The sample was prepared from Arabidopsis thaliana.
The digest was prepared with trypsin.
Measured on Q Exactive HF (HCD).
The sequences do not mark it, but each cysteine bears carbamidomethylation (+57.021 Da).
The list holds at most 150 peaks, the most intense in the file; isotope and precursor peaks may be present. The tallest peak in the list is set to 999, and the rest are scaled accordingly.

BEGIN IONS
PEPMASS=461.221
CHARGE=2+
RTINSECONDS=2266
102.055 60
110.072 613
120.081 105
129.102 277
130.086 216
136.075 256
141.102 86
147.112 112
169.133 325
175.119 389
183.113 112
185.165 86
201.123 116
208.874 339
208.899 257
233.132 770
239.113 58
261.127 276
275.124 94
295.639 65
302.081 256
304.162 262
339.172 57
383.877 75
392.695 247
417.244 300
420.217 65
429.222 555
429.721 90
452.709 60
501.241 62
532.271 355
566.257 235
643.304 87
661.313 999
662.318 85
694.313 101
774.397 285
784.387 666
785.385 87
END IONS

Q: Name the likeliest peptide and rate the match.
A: M[Oxidation]LEDIER (0.99)

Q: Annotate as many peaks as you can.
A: 102.055 = immonium E, 175.119 = y1, 233.132 = a2, 261.127 = b2, 304.162 = y2, 417.244 = y3, 429.222 = prec-CH4SO^2, 429.721 = prec-CH4SO^2 isotope, 452.709 = prec-NH3^2, 532.271 = y4, 643.304 = y5-H2O, 661.313 = y5, 662.318 = y5 isotope, 774.397 = y6